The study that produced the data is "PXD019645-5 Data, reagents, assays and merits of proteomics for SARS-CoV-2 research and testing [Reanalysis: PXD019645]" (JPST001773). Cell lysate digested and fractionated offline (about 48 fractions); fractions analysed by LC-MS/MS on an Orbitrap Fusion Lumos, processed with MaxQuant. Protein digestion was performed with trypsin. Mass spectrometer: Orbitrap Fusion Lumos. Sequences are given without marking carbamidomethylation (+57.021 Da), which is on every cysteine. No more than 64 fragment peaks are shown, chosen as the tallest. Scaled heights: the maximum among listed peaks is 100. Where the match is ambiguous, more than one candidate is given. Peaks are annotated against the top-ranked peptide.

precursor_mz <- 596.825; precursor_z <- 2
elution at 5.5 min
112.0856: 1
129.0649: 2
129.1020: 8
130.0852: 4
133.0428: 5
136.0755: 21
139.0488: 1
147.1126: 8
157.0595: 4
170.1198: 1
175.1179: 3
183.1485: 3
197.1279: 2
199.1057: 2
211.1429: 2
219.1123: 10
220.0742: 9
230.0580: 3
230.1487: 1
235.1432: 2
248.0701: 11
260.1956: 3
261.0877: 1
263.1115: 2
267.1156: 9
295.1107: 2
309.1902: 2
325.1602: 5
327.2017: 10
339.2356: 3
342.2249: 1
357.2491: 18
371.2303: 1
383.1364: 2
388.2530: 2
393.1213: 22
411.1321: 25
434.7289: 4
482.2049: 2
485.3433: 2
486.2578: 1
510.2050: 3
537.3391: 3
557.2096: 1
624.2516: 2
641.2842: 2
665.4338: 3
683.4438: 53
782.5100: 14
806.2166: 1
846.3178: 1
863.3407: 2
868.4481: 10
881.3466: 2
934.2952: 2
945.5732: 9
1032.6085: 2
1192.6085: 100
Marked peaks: 147.11: y1 +K, 260.20: y2 +I, 357.25: y3 +P, 485.34: y4 +K, 683.44: y6 +PT, 342.22: y6^2, 782.51: y7 +V, 945.57: y8 +Y, 1032.61: y9 +S, 248.07: b2 +CS, 411.13: b3 +Y, 510.21: b4 +V, 129.10: y1-18, 130.09: y1-17, 339.24: y3-18, 665.43: y6-18, 230.06: b2-18, 393.12: b3-18, 133.04: a1, 220.07: a2, 383.14: a3, 482.20: a4, 183.15: internal PI-28, 197.13: internal VP, 199.11: internal PT, 211.14: internal PI, 230.15: internal TK, 309.19: internal PTK-18, 327.20: internal PTK, 537.34: internal PTKPI, 136.08: imm(Y)
Proposed sequence: CSYVPTKPIK
Match probability: 99%
Modified residues: only the fixed ones
Elemental formula: C54H89N13O15S
Monoisotopic mass: 1191.6322 Da
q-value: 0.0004
Neutral mass: 1191.635 Da